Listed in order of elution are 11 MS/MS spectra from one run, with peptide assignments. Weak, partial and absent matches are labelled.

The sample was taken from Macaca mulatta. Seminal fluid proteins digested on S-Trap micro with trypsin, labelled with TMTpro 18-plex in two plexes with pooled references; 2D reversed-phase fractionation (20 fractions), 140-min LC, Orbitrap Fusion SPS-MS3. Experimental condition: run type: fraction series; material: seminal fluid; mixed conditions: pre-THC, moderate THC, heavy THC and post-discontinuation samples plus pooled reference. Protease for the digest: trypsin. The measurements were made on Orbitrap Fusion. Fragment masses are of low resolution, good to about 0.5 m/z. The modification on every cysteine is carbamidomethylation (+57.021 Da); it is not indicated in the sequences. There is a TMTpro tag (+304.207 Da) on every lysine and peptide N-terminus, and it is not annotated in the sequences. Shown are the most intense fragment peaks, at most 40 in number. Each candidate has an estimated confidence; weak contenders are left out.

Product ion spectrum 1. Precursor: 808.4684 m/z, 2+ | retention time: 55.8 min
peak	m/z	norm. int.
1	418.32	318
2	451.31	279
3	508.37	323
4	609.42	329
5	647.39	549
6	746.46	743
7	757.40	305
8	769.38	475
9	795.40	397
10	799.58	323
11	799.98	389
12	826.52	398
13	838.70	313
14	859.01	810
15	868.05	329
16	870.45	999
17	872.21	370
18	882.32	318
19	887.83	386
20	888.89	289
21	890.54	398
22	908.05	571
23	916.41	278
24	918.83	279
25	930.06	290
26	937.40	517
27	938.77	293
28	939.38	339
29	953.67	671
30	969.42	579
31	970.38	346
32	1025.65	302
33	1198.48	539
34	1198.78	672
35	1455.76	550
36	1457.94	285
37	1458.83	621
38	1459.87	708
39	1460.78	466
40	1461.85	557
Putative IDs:
1. ITQVTCTGK: confident
Share of listed intensity explained: 33%
Backbone bonds with an ion: 7 of 8
Neutral mass: 1614.922 Da
Peaks accounted for: 451.31 = y1, 508.37 = y2, 609.42 = y3, 769.38 = y4, 870.45 = y5, 969.42 = y6, 1198.78 = y8, 418.32 = b1, 647.39 = b3, 746.46 = b4, 799.58 = precursor-18(2+), 970.38 = y6 13C

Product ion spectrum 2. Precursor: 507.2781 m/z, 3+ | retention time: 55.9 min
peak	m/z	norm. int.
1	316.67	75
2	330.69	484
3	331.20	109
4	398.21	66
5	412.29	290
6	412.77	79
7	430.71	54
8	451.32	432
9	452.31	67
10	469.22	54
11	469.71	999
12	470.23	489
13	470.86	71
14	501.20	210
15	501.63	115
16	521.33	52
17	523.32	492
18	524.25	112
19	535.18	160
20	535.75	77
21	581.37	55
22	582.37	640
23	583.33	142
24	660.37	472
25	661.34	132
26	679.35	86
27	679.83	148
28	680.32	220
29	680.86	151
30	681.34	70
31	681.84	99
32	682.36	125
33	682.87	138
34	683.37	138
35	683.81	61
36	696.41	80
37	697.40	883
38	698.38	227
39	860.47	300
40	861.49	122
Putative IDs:
1. AFHYDMK: confident
Share of listed intensity explained: 73%
Backbone bonds with an ion: 5 of 6
Neutral mass: 1518.812 Da
Peaks accounted for: 451.32 = y1, 582.37 = y2, 697.40 = y3, 860.47 = y4, 430.71 = y4(2+), 523.32 = b2, 660.37 = b3, 330.69 = b3(2+), 412.29 = b4(2+), 469.71 = b5(2+), 535.18 = b6(2+), 679.35 = y3-18, 680.32 = y3-17, 501.63 = precursor-18(3+), 452.31 = y1 13C, 524.25 = b2 13C, 583.33 = y2 13C, 661.34 = b3 13C, 698.38 = y3 13C, 861.49 = y4 13C

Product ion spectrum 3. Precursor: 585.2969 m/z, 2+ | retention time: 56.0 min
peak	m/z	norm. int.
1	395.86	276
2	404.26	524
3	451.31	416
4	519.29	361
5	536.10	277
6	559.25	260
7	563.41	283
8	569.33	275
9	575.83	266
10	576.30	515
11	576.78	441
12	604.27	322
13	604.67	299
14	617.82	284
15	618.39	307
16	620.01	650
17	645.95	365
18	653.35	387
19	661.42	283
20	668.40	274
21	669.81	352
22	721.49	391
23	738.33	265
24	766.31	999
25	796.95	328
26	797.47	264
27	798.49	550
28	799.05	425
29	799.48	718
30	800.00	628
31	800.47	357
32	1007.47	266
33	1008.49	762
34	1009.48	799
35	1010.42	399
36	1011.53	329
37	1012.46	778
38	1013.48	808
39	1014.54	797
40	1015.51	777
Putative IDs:
1. VWMCGGR: likely
Neutral mass: 1168.579 Da
Peaks accounted for: 766.31 = y6, 404.26 = b1, 721.49 = b3, 576.30 = precursor-18(2+)

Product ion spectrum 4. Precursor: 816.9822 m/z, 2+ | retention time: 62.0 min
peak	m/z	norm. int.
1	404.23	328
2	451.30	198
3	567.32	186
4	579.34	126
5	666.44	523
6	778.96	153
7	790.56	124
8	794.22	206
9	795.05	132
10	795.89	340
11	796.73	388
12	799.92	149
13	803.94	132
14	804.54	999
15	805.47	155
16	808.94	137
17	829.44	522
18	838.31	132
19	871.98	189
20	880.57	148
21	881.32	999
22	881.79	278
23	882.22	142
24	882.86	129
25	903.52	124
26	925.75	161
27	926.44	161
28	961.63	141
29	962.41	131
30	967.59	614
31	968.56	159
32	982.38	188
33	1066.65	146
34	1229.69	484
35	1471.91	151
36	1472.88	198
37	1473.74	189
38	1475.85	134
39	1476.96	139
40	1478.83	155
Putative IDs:
1. VYVYPQQK: confident
Share of listed intensity explained: 47%
Backbone bonds with an ion: 7 of 7
From protein: Exostosin-1 (EXT1, F7F8Y3)
Neutral mass: 1631.950 Da
Peaks accounted for: 451.30 = y1, 579.34 = y2, 804.54 = y4, 967.59 = y5, 1066.65 = y6, 1229.69 = y7, 404.23 = b1, 567.32 = b2, 666.44 = b3, 829.44 = b4, 926.44 = b5, 808.94 = precursor-17(2+), 805.47 = y4 13C, 968.56 = y5 13C

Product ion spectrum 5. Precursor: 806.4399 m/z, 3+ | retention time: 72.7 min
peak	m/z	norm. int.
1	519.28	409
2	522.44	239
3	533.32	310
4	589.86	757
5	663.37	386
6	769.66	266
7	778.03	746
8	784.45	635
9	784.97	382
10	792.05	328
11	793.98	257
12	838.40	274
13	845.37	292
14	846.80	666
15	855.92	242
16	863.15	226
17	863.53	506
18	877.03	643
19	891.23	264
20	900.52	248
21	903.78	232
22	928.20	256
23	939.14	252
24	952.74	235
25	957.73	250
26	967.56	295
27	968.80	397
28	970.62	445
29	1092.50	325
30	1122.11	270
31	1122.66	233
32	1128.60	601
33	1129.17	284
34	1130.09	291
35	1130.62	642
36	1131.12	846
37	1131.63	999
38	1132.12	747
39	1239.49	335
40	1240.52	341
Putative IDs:
1. TKNLLFNDNTECLAR: confident
Share of listed intensity explained: 30%
Backbone bonds with an ion: 8 of 14
Neutral mass: 2416.298 Da
Peaks accounted for: 519.28 = y4, 863.53 = y7, 1092.50 = y9, 1239.49 = y10, 838.40 = b2, 952.74 = b3, 533.32 = b4(2+), 589.86 = b5(2+), 663.37 = b6(2+), 778.03 = b8(2+), 1122.11 = b14(2+), 845.37 = y7-18

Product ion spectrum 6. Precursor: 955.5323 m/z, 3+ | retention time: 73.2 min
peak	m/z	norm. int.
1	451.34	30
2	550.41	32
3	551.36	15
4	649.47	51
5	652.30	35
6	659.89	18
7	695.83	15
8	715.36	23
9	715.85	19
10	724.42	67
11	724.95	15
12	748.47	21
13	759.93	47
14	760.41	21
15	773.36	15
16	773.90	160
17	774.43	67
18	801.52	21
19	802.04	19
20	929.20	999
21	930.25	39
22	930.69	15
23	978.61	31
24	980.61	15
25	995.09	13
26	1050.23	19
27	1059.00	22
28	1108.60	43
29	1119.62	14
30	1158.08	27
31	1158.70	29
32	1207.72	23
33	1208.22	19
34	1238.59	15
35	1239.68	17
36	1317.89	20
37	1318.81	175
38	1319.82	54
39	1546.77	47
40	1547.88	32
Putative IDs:
1. VTTVASHTSDSGVPSGVTEVVVK: probable
Share of listed intensity explained: 36%
Backbone bonds with an ion: 8 of 22
From protein: Clusterin (CLU, A0A5F7ZJ02)
Neutral mass: 2863.575 Da
Peaks accounted for: 451.34 = y1, 550.41 = y2, 649.47 = y3, 978.61 = y6, 1318.81 = y10, 652.30 = b10(2+), 724.42 = b12(2+), 1546.77 = b13, 773.90 = b13(2+), 1059.00 = b19(2+), 1108.60 = b20(2+), 1158.08 = b21(2+), 1207.72 = b22(2+), 551.36 = y2 13C, 1319.82 = y10 13C, 1547.88 = b13 13C

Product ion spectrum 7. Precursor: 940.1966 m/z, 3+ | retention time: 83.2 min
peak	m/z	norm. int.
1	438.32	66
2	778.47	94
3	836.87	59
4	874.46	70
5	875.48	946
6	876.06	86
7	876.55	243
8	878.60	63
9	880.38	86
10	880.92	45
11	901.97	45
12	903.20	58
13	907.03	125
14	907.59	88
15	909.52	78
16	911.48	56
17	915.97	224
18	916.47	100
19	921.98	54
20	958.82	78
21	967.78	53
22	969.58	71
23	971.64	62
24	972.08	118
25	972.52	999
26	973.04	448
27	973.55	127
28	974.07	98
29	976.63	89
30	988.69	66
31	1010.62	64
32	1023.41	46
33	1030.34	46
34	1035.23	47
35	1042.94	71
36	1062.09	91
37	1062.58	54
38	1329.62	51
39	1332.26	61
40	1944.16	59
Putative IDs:
1. YLDKTEQWSALPPETK: probable
Share of listed intensity explained: 52%
Backbone bonds with an ion: 5 of 15
Neutral mass: 2817.568 Da
Peaks accounted for: 778.47 = y4, 875.48 = y5, 438.32 = y5(2+), 988.69 = y6, 1062.09 = y13(2+), 880.38 = b9(2+), 915.97 = b10(2+), 1944.16 = b11, 972.52 = b11(2+), 971.64 = y6-17, 907.03 = b10-18(2+)

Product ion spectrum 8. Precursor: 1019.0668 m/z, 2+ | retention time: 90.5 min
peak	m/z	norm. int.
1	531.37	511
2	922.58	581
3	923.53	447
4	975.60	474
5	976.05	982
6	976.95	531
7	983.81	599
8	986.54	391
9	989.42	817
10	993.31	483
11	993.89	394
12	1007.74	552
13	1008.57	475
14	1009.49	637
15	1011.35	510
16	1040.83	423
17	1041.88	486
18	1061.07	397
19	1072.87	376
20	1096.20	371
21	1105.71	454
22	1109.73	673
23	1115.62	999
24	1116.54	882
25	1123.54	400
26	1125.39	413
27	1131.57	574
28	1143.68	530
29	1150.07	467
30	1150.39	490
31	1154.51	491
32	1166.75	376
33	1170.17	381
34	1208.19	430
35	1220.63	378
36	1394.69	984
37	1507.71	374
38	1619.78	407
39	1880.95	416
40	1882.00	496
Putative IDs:
1. LLIYDASNLQSGVPSR: probable
Share of listed intensity explained: 18%
Backbone bonds with an ion: 3 of 15
Neutral mass: 2036.119 Da
Peaks accounted for: 1115.62 = y11, 1619.78 = y15, 531.37 = b2, 922.58 = b5, 975.60 = b6-18, 1116.54 = y11 13C

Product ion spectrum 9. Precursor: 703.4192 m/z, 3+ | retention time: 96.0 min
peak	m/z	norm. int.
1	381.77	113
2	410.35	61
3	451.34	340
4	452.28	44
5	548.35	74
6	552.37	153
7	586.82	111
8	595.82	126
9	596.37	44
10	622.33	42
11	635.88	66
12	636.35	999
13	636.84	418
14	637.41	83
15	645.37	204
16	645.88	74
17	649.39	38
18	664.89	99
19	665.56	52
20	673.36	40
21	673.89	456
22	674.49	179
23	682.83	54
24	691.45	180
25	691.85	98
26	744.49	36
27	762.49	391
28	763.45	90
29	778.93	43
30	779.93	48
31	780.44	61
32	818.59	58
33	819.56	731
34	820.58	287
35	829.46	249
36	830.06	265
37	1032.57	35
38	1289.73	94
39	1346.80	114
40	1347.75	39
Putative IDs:
1. ISEVLDAGTVGPLTK: probable
Share of listed intensity explained: 74%
Backbone bonds with an ion: 7 of 14
Neutral mass: 2107.236 Da
Peaks accounted for: 451.34 = y1, 552.37 = y2, 665.56 = y3, 762.49 = y4, 381.77 = y4(2+), 819.56 = y5, 410.35 = y5(2+), 1032.57 = b7, 595.82 = b9(2+), 1289.73 = b10, 645.37 = b10(2+), 1346.80 = b11, 673.89 = b11(2+), 778.93 = b13(2+), 829.46 = b14(2+), 744.49 = y4-18, 586.82 = b9-18(2+), 636.35 = b10-18(2+), 664.89 = b11-18(2+), 818.59 = a5, 452.28 = y1 13C, 763.45 = y4 13C, 820.58 = y5 13C, 1347.75 = b11 13C

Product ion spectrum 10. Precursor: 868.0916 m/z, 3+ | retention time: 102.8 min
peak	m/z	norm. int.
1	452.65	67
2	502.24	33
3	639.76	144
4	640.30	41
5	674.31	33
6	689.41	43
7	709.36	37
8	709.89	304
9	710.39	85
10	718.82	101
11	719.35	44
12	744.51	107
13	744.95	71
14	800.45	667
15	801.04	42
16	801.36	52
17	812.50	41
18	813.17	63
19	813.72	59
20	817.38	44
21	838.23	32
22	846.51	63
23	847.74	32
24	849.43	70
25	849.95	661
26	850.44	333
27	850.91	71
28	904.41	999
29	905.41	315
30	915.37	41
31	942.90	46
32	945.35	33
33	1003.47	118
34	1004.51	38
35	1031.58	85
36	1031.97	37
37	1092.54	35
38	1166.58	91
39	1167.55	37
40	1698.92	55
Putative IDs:
1. DGLVGAQFWSAYVPCQTQDR: probable
Share of listed intensity explained: 71%
Backbone bonds with an ion: 6 of 19
From protein: Dipeptidase (EGK_12917, A0A8J8XBJ6)
Neutral mass: 2601.253 Da
Peaks accounted for: 904.41 = y7, 452.65 = y7(2+), 1003.47 = y8, 1166.58 = y9, 689.41 = b4, 817.38 = b6, 639.76 = b9(2+), 718.82 = b11(2+), 800.45 = b12(2+), 1698.92 = b13, 849.95 = b13(2+), 674.31 = b10-18(2+), 709.89 = b11-18(2+), 905.41 = y7 13C, 1004.51 = y8 13C, 1167.55 = y9 13C

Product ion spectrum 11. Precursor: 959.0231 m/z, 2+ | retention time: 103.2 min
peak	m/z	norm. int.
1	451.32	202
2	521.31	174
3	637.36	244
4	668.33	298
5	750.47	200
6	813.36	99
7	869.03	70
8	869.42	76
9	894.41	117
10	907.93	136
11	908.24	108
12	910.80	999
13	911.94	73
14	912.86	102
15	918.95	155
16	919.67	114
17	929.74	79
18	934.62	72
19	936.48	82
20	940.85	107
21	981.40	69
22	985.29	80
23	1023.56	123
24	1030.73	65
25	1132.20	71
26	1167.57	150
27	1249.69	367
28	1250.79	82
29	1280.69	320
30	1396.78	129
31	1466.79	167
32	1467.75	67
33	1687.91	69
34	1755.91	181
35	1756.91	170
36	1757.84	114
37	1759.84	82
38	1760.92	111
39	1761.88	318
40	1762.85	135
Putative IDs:
1. SEFPESWLWK: confident
Share of listed intensity explained: 44%
Backbone bonds with an ion: 7 of 9
Neutral mass: 1916.032 Da
Peaks accounted for: 451.32 = y1, 637.36 = y2, 750.47 = y3, 936.48 = y4, 1023.56 = y5, 1249.69 = y7, 1396.78 = y8, 521.31 = b2, 668.33 = b3, 894.41 = b5, 981.40 = b6, 1167.57 = b7, 1280.69 = b8, 1466.79 = b9, 1250.79 = y7 13C, 1467.75 = b9 13C